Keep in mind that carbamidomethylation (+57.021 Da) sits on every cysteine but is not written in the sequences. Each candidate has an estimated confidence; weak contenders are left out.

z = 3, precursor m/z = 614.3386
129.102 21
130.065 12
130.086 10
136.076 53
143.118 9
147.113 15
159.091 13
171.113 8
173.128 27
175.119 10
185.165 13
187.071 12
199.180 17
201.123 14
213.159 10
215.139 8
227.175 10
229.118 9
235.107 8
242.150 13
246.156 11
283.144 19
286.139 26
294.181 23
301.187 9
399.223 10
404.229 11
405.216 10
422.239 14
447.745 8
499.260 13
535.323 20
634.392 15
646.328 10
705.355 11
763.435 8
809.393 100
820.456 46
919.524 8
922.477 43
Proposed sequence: YFNRLDIVGEVLQFK
Posterior probability: 0.99
Mods: none | Theoretical neutral mass: 1839.9883 Da | Error: +3.1 ppm | Cleavages seen: 9 of 14 | Protein: ABC transport system permease protein (Cthe_1761, A3DGA3) | Position in protein: 158-172 | Organism: Acetivibrio thermocellus | Measured neutral mass: 1839.994 Da
Explained peaks: y1-18 (129.102); y1-17 (130.086); imm(Y) (136.076); y1 (147.113); int. IV-28 (185.165); int. GE (187.071); int. LD-28 (201.123); int. IV (213.159); int. LD (229.118); int. LQ (242.150); a2 (283.144); int. VGE (286.139); y2 (294.181); int. IVGE (399.223); y3-18 (404.229); y3-17 (405.216); y3 (422.239); int. NRLD (499.260); y4 (535.323); y5 (634.392); y6 (763.435); b6 (809.393); y7 (820.456); y8 (919.524); b7 (922.477)

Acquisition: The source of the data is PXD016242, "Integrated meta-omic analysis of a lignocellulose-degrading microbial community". The sample: organism: SEM1b microbial consortium (Ruminiclostridium thermocellum, Coprothermobacter proteolyticus, Methanothermobacter thermautotrophicus and others); material: cells from culture; medium: spruce cellulose medium; time: 13 h. Proteolysis was carried out with trypsin. Mass spectrometer Q Exactive, fragmentation HCD.